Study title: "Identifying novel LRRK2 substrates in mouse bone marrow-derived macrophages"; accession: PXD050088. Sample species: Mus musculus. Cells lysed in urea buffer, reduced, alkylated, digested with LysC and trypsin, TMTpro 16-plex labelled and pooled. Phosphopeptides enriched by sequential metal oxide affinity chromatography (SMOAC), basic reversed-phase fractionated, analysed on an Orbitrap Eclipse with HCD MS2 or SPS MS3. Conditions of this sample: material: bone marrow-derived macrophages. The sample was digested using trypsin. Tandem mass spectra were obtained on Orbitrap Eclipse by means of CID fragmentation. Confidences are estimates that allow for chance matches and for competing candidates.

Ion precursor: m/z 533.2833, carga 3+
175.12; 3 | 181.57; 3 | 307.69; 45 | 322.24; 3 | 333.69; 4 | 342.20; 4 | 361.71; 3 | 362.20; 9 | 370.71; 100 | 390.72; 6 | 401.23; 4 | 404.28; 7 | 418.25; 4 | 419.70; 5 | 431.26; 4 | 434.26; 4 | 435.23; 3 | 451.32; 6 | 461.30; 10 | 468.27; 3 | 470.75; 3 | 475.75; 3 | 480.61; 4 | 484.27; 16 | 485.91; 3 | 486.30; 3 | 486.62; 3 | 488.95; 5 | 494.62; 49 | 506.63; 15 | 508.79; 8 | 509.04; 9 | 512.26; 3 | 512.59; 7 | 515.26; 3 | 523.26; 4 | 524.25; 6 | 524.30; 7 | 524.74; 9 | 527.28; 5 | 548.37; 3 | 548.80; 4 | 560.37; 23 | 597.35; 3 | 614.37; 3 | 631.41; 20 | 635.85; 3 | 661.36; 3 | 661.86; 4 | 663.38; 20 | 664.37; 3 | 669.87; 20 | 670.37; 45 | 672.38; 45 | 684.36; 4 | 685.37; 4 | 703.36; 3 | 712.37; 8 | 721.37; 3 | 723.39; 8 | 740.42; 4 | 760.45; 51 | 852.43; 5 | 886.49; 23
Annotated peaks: 175.12 (y1) | 307.69 (y5++) | 342.20 (y6-H3PO4++) | 370.71 (y7-H3PO4++) | 401.23 (y3-NH3) | 404.28 (b1) | 418.25 (y3) | 419.70 (y7++) | 435.23 (y8-H3PO4++) | 461.30 (b2) | 470.75 (y9-H3PO4++) | 527.28 (prec-H2O+++) | 548.80 (y11-H3PO4++) | 560.37 (b3) | 597.35 (y5-NH3) | 614.37 (y5) | 631.41 (b4) | 663.38 (b11-H3PO4++) | 703.36 (b11-H2O++) | 712.37 (b11++) | 740.42 (y7-H3PO4) | 760.45 (b5) | 886.49 (b7-H3PO4)
Candidate: [TMTpro]-VGVAEGS[Phospho]PVSRR, confident
Elemental formula: C58[13C]7H114N19[15N]2O23P
Calculated monoisotopic mass: 1596.8310 Da
Protein: Protein unc-13 homolog D (Unc13d, B2RUP2)
Residues whose order the peaks leave open: G6-S7, P8-V9, S10-R11